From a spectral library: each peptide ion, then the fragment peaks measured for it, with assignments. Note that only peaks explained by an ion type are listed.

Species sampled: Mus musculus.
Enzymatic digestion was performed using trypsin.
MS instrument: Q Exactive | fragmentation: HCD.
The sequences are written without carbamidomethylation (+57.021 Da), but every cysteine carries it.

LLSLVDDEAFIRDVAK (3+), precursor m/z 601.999
129.102/13[y1-H2O] 130.086/17[y1-NH3] 147.112/21[y1] 199.180/100[a2] 201.123/46[y2-NH3] 218.149/16[y2] 227.175/30[b2] 231.060/7[internal DD]
296.196/16[b3-H2O] 300.191/7[y3-NH3] 314.206/6[b3] 317.217/11[y3] 330.129/8[internal VDD] 431.142/4[internal DDEA] 588.347/13[y5] 639.819/6[y11++]
689.351/10[y12++] 701.428/11[y6] 789.409/12[y14++] 848.495/15[y7] 919.535/20[y8] 1048.580/12[y9] 1163.598/14[y10] 1260.615/5[y11-H2O]
1261.600/7[y11-NH3] 1278.630/25[y11] 1377.699/14[y12]
How sure: very strong